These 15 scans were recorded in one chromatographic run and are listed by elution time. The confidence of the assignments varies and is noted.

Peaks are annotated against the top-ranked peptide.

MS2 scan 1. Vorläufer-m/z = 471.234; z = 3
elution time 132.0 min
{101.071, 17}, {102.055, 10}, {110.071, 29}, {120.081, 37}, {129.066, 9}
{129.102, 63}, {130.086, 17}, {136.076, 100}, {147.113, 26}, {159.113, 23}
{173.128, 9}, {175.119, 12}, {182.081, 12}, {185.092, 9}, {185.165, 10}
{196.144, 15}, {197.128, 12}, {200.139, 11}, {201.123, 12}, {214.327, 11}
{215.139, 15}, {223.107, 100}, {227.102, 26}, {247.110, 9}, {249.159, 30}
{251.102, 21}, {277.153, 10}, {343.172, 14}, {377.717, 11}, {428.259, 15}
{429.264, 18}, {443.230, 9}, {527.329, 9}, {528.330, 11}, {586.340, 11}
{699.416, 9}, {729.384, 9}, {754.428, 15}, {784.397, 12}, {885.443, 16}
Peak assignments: 147.113 is y1 | 784.397 is y7 | 885.443 is y8 | 443.230 is y8²⁺ | 251.102 is b2 | 129.102 is y1-H2O | 130.086 is y1-NH3 | 223.107 is a2 | 249.159 is int. YL-CO | 277.153 is int. YL | 101.071 is immonium Q | 110.071 is immonium H | 136.076 is immonium Y
Candidates, best first: {"SYLYTGDSHQLK": "good"}
PTMs: none; Elemental formula: C63H94N16O21; Residues the ladder does not order: S1-Y2, L3-Y4, G6-L11

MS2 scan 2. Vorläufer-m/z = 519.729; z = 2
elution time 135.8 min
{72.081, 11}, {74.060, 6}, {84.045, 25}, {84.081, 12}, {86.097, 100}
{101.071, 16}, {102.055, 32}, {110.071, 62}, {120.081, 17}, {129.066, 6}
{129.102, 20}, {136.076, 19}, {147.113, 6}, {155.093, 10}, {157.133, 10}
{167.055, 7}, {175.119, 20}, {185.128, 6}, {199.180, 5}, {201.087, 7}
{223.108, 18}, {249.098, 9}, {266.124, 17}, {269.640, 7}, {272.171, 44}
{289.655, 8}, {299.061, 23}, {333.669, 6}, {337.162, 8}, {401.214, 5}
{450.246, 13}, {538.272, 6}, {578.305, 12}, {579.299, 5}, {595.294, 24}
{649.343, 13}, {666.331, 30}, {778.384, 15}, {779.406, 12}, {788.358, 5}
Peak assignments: 175.119 is y1 | 788.358 is y6 | 223.108 is a2 | 74.060 is immonium T | 120.081 is immonium F | 136.076 is immonium Y
Candidates, best first: {"SYFYDSTR": "tentative"}

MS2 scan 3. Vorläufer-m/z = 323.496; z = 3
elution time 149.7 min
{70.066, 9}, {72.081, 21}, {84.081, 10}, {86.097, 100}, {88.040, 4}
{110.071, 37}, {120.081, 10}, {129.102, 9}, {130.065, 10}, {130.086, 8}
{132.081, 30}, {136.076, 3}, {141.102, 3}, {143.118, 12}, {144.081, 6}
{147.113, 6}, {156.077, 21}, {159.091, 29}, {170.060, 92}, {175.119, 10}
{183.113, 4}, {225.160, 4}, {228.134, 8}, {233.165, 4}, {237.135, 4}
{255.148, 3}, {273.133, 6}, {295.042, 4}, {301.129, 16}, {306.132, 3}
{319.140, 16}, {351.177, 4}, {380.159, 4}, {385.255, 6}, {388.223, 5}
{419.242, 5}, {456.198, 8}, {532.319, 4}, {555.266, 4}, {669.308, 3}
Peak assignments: 156.077 is y1 | 319.140 is y2 | 456.198 is y3 | 555.266 is y4 | 669.308 is y5 | 301.129 is y2-H2O | 228.134 is int. LN | 237.135 is int. VH | 351.177 is int. NVH | 72.081 is immonium V | 86.097 is immonium L/I | 110.071 is immonium H | 136.076 is immonium Y | 159.091 is immonium W
Candidates, best first: {"WLNVHYH": "good"}
PTMs: none; Elemental formula: C47H61N13O10; Residues the ladder does not order: W1-L2

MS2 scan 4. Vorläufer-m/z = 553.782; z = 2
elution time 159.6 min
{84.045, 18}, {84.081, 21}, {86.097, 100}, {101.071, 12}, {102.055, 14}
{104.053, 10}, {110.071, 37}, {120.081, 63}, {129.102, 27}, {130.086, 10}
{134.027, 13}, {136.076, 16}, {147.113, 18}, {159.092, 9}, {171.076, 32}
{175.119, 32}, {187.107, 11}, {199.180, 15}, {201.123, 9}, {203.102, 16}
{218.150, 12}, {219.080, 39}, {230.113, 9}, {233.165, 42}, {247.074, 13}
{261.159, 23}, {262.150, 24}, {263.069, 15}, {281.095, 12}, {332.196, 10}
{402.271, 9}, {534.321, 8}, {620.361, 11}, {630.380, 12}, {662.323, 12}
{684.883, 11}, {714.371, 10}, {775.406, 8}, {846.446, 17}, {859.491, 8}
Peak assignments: 147.113 is y1 | 218.150 is y2 | 402.271 is y4 | 630.380 is y6 | 859.491 is y8 | 247.074 is b2 | 129.102 is y1-H2O | 130.086 is y1-NH3 | 201.123 is y2-NH3 | 219.080 is a2 | 84.045 is immonium E-H2O | 84.081 is immonium K-NH3 | 86.097 is immonium L/I | 101.071 is immonium Q | 102.055 is immonium E | 104.053 is immonium M
Candidates, best first: {"DMTQEVALAK with an M+1 precursor": "good"}
PTMs: none; Elemental formula: C46H80N12O17S; Residues the ladder does not order: D1-M2, T3-Q4, E5-V6, A7-L8

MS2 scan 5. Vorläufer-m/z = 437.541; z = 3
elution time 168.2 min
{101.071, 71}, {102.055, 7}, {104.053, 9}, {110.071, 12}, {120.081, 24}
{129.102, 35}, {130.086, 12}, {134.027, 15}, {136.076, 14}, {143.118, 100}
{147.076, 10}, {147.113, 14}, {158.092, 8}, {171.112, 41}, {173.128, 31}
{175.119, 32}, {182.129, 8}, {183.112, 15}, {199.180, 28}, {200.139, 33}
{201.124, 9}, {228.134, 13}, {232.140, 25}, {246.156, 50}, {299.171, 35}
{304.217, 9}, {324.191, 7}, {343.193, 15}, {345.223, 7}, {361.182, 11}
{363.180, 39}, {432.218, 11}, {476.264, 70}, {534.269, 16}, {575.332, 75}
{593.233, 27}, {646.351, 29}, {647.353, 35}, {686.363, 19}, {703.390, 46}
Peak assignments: 175.119 is y1 | 246.156 is y2 | 361.182 is y3 | 432.218 is y4 | 593.233 is y5 | 158.092 is y1-NH3
Candidates, best first: {"TSASIGSLC[+58.0055]ADAR with an M+1 precursor": "good"}
PTMs: carboxymethylation on C9; Elemental formula: C51H88N16O22S; Residues the ladder does not order: T1-L8

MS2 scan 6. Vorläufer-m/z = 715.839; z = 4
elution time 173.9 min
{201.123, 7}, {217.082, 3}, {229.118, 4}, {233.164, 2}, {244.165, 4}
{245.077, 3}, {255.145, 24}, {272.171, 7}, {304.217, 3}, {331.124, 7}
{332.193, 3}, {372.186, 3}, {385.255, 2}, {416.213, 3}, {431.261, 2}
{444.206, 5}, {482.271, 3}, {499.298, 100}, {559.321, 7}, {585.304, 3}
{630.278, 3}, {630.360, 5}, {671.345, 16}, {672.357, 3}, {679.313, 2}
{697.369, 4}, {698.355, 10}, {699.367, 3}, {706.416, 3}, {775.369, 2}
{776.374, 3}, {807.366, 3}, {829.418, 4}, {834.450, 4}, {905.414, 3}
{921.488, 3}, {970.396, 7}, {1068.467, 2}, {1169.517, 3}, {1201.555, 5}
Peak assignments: 332.193 is y3 | 431.261 is y4 | 559.321 is y6 | 630.360 is y7 | 834.450 is y9 | 921.488 is y10 | 229.118 is b2 | 905.414 is b29³⁺ | 201.123 is a2
Candidates, best first: {"IDSEGGISAN[+0.9840]HTSHATSTATSGFAGAVGQK": "fair", "IDSEGGISANHTSHATSTATSGFAGAVGQK with an M+1 precursor": "speculative"}
The 1 Da shift has two readings: isotope or deamidation.

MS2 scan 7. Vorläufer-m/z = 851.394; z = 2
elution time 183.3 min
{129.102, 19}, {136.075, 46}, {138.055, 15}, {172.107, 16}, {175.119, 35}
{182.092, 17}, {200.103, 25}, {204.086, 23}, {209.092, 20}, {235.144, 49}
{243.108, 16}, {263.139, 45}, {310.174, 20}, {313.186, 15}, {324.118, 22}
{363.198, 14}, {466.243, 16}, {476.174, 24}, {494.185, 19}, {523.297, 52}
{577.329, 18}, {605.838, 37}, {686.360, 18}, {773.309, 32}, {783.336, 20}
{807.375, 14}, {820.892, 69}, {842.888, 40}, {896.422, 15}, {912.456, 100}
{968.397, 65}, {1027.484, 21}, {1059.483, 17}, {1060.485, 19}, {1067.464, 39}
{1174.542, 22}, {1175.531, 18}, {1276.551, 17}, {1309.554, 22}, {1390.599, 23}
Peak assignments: 175.119 is y1 | 466.243 is y3 | 783.336 is y6 | 896.422 is y7 | 1059.483 is y8 | 200.103 is b2 | 313.186 is b3 | 182.092 is b2-H2O | 172.107 is a2 | 842.888 is p-NH3²⁺ | 136.075 is immonium Y | 1060.485 is y8 13C
Candidates, best first: {"QALNTDYLN[+0.9840]SDYQR": "good"}
PTMs: deamidation on N9; Elemental formula: C72H108N20O28; Residues the ladder does not order: Q1-A2, N4-D6, N9-D11, Y12-Q13

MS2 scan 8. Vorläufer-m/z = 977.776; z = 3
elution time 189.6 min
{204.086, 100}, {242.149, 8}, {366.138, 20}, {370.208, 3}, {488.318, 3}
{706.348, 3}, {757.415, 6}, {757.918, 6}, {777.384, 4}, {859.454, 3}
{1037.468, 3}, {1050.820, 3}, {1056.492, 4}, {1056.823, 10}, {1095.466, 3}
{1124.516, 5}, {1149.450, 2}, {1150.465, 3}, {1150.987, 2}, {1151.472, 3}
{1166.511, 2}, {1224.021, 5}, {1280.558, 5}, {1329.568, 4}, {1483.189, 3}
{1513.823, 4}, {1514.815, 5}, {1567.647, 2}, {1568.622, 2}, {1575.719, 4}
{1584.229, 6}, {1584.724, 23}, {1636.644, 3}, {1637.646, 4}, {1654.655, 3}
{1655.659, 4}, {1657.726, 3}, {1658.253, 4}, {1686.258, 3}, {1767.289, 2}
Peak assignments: 706.348 is y7 | 777.384 is y8 | 1037.468 is y10 | 1166.511 is y11 | 1329.568 is y12 | 1095.466 is y20²⁺ | 1224.021 is y22²⁺ | 1280.558 is y23²⁺ | 242.149 is b3 | 370.208 is b4 | 1150.987 is y21-NH3²⁺
Candidates, best first: {"GALQIEQSEESDQGKYEC[+58.0055]VATNSAGTR with an M+2 precursor": "good"}
PTMs: carboxymethylation on C18; Elemental formula: C118H189N35O50S; Residues the ladder does not order: G1-L3, E6-Q7, S8-K15, C18-V19, T21-R27

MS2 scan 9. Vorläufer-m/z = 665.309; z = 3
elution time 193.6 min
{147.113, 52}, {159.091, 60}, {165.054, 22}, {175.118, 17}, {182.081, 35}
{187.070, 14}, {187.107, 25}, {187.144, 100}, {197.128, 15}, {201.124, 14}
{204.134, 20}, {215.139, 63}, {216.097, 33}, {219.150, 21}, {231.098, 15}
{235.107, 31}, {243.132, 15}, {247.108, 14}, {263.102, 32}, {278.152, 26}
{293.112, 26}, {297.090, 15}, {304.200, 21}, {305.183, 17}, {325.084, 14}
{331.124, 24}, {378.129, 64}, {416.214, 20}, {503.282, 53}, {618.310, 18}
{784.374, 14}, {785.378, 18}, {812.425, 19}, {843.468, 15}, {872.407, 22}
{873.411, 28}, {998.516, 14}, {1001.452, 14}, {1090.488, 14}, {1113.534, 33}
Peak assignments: 147.113 is y1 | 204.134 is y2 | 305.183 is y3 | 503.282 is y5 | 618.310 is y6 | 1090.488 is y10 | 263.102 is b2 | 378.129 is b3 | 187.107 is y2-NH3 | 235.107 is a2
Candidates, best first: {"FDDVVTNLGN[+0.9840]HYDPTTGK": "fair", "FDDVVTN[+0.9840]LGNHYDPTTGK": "speculative"}
The site of the modification is ambiguous.

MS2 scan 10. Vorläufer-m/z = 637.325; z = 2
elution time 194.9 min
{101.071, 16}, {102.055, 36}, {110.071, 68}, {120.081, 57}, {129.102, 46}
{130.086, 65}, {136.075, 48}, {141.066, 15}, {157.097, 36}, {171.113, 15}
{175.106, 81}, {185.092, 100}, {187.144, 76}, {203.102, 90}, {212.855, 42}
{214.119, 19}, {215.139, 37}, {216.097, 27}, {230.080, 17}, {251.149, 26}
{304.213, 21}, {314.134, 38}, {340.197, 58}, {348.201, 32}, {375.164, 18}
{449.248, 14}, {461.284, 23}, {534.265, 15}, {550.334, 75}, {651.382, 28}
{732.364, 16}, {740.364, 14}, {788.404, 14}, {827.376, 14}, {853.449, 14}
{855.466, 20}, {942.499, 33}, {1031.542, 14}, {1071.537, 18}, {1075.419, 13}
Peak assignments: 340.197 is y3 | 550.334 is y5 | 651.382 is y6 | 855.466 is y8 | 942.499 is y9 | 1071.537 is y10 | 203.102 is b2 | 185.092 is b2-H2O | 314.134 is b3-H2O | 175.106 is a2 | 251.149 is int. LH | 348.201 is int. PLH | 449.248 is int. TPLH | 461.284 is int. PLHI | 102.055 is immonium E | 110.071 is immonium H | 120.081 is immonium F
Candidates, best first: {"TTESGFTPLHIA": "firm"}
PTMs: none; Elemental formula: C57H88N14O19; Residues the ladder does not order: G5-F6, P8-L9, H10-A12

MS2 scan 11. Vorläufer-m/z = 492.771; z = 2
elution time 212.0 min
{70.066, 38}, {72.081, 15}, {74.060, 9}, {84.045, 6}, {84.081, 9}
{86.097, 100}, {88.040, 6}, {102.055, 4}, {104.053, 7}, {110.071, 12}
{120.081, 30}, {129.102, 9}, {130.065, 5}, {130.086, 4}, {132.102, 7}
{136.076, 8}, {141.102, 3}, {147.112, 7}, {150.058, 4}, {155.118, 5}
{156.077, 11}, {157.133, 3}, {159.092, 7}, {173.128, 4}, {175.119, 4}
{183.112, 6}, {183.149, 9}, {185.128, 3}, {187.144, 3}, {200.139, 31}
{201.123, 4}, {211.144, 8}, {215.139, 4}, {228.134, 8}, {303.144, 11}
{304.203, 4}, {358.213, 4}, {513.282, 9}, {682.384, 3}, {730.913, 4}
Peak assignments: 156.077 is y1 | 303.144 is y2 | 513.282 is y4 | 228.134 is b2 | 200.139 is a2 | 183.149 is int. IP-CO | 211.144 is int. IP | 358.213 is int. IMI | 70.066 is immonium P | 86.097 is immonium L/I | 104.053 is immonium M | 110.071 is immonium H | 120.081 is immonium F
Candidates, best first: {"NIMIPIFH": "speculative"}

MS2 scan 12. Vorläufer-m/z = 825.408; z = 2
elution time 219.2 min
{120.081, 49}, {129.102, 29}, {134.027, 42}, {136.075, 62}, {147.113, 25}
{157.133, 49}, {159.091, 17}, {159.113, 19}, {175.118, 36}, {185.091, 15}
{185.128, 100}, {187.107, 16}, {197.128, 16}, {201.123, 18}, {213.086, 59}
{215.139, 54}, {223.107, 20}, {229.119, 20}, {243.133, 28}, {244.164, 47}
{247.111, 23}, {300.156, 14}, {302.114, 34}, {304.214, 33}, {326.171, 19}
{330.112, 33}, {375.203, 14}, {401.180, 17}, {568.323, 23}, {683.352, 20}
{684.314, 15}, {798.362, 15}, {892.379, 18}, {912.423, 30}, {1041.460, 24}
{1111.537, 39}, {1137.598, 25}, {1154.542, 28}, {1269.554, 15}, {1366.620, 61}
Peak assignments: 175.118 is y1 | 568.323 is y4 | 683.352 is y5 | 912.423 is y7 | 1041.460 is y8 | 1154.542 is y9 | 1366.620 is y11 | 185.128 is b2 | 157.133 is a2 | 326.171 is int. PDL | 120.081 is immonium F
Candidates, best first: {"ALVPDLENDDFFVR": "firm"}
PTMs: none; Elemental formula: C75H112N18O24; Residues the ladder does not order: A1-L2, P4-D5, N8-D9, F11-V13

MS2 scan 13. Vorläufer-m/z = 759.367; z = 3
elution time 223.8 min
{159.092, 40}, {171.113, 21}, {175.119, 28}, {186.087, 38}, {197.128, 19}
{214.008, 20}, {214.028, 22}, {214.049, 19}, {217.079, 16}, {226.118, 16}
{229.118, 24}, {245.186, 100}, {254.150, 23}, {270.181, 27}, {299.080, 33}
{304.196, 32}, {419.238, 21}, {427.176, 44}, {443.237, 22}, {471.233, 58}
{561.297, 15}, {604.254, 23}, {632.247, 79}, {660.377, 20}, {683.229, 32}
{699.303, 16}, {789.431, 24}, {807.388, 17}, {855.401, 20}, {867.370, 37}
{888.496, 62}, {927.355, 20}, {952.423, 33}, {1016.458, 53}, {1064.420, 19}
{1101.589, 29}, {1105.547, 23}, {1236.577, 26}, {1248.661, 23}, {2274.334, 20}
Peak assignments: 245.186 is y2 | 683.229 is b5 | 927.355 is b7 | 1064.420 is b8 | 867.370 is b14²⁺ | 952.423 is b16²⁺ | 1016.458 is b17²⁺
Candidates, best first: {"C[+58.0055]DKYDIMHLRPMGDLGQLL": "good"}
PTMs: carboxymethylation on C1; Elemental formula: C98H158N26O30S3; Residues the ladder does not order: C1-D5, I6-M7, L9-D14, L15-G16

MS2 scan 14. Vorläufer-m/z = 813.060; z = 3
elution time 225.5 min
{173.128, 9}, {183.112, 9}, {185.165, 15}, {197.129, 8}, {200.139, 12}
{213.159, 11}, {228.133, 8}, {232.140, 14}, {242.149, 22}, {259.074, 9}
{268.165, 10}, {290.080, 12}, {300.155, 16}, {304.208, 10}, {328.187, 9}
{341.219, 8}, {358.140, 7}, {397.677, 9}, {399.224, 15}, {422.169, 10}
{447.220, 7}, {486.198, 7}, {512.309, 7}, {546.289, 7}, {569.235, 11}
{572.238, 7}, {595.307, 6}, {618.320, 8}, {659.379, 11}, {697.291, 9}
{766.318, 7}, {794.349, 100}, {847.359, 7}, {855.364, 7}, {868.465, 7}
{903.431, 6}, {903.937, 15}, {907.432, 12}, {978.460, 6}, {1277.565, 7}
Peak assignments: 232.140 is y2 | 618.320 is y6 | 868.465 is y8 | 903.431 is y16²⁺ | 228.133 is b2 | 200.139 is a2 | 903.937 is y16²⁺ 13C
Candidates, best first: {"QVC[+58.0055]QLPGLFC[+58.0055]YAQHIASIDGR with an M+2 precursor": "fair"}

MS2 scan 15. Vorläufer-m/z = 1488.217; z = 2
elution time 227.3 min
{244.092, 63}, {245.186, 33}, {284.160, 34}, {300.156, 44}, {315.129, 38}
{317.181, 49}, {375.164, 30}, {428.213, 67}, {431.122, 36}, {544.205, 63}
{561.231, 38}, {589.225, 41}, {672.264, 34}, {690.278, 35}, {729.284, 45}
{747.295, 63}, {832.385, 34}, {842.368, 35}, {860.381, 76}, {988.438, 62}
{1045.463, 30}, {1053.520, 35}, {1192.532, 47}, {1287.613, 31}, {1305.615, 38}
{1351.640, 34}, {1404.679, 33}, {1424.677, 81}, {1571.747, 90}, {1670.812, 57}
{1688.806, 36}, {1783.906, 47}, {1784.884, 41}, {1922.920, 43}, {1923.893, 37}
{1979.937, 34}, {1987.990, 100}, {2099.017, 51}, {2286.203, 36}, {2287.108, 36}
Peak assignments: 245.186 is y2 | 1053.520 is y12 | 1287.613 is y14 | 1424.677 is y15 | 1571.747 is y16 | 1670.812 is y17 | 1783.906 is y18 | 1987.990 is y20 | 300.156 is b3 | 428.213 is b4 | 589.225 is b5 | 690.278 is b6 | 747.295 is b7 | 860.381 is b8 | 988.438 is b9 | 1045.463 is b10 | 1192.532 is b11 | 1305.615 is b12 | 1404.679 is b13 | 1688.806 is b15 | 1922.920 is b17 | 1979.937 is b18 | 2099.017 is y21-NH3 | 672.264 is b6-H2O | 729.284 is b7-H2O | 842.368 is b8-H2O | 561.231 is a5 | 832.385 is a8 | 244.092 is int. DQ | 315.129 is int. ADQ
Candidates, best first: {"LADQC[+58.0055]TGLQGFLVFHSFGGGTGSGFTSLL": "firm"}
PTMs: carboxymethylation on C5; Elemental formula: C134H199N33O42S; Residues the ladder does not order: L1-D3, S16-F17, G19-S27

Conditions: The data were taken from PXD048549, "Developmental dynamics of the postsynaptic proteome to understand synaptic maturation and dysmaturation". Species in the dataset: Callithrix jacchus and Mus musculus. Sample conditions: health: normal; time: adult; extract: postsynaptic density fraction. The digesting enzyme was trypsin. Tandem mass spectra were obtained on Q Exactive HF-X by means of HCD fragmentation.